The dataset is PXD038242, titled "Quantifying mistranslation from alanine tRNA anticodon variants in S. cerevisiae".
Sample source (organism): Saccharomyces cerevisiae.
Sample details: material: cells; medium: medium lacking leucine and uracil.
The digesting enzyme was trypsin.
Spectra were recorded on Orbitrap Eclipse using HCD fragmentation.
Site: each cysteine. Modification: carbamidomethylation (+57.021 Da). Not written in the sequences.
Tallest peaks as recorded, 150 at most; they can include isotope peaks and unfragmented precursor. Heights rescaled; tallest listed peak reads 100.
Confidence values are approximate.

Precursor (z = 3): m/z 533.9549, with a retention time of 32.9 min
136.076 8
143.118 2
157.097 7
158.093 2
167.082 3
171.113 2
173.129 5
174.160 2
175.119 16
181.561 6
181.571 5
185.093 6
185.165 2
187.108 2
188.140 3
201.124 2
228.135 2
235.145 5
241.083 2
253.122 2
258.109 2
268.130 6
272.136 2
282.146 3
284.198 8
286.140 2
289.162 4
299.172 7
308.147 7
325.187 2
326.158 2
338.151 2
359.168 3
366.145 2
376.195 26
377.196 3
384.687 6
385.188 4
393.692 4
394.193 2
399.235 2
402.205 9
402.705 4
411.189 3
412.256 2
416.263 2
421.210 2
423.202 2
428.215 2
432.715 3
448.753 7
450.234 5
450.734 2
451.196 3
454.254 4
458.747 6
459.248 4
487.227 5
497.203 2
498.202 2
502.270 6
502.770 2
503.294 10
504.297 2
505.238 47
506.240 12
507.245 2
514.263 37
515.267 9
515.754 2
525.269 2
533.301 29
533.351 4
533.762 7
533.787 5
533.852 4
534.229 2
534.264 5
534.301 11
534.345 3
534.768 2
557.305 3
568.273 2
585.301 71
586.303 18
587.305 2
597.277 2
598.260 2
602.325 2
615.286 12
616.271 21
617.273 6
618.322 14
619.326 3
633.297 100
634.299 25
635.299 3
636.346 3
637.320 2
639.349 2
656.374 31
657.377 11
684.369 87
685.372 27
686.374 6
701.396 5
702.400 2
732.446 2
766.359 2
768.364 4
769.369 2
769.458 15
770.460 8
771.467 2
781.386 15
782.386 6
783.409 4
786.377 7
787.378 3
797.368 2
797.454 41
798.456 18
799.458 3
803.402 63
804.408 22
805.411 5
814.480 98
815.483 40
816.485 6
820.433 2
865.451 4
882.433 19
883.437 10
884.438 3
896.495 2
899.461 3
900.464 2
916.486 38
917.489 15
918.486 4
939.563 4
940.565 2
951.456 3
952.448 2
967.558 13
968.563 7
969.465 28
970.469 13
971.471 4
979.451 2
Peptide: RLEDAVLK(ac)QESNR, 99%
Molecular formula: C66H114N22O24
Calculated mass: 1598.8376 Da
Precursor mass error: +3.3 ppm
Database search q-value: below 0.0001
Taxon: Saccharomyces cerevisiae
Measured neutral mass: 1598.843 Da
Stretches of unproven order: R1-E3
Matched peaks: 143.118: immonium K(ac), 158.093: y1-17, 171.113: internal AV, 175.119: y1, 253.122: y4^2, 258.109: internal QE, 272.136: y2-17, 284.198: internal LK(ac), 286.140: internal DAV, 289.162: y2, 299.172: internal K(ac)Q, 308.147: y5-18^2, 359.168: y3-17, 376.195: y3, 377.196: y3 iso1, 393.692: y6-17^2, 394.193: y6-17^2 iso1, 399.235: b3, 402.205: y6^2, 402.705: y6^2 iso1, 412.256: internal LK(ac)Q, 428.215: internal K(ac)QE, 450.234: y7-17^2, 450.734: y7-17^2 iso1, 458.747: y7^2, 459.248: y7^2 iso1, 487.227: y4-18, 505.238: y4, 506.240: y4 iso1, 507.245: y4 iso2, 514.263: b4, 515.267: b4 iso1, 557.305: a5, 568.273: b5-17, 585.301: b5, 586.303: b5 iso1, 587.305: b5 iso2, 615.286: y5-18, 616.271: y5-17, 617.273: y5-17 iso1, 633.297: y5, 634.299: y5 iso1, 635.299: y5 iso2, 656.374: a6, 657.377: a6 iso1, 684.369: b6, 685.372: b6 iso1, 686.374: b6 iso2, 769.458: a7, 770.460: a7 iso1, 771.467: a7 iso2, 786.377: y6-17, 787.378: y6-17 iso1, 797.454: b7, 798.456: b7 iso1, 799.458: b7 iso2, 803.402: y6, 804.408: y6 iso1, 805.411: y6 iso2, 899.461: y7-17, 900.464: y7-17 iso1, 916.486: y7, 917.489: y7 iso1, 918.486: y7 iso2, 939.563: a8, 940.565: a8 iso1, 967.558: b8, 968.563: b8 iso1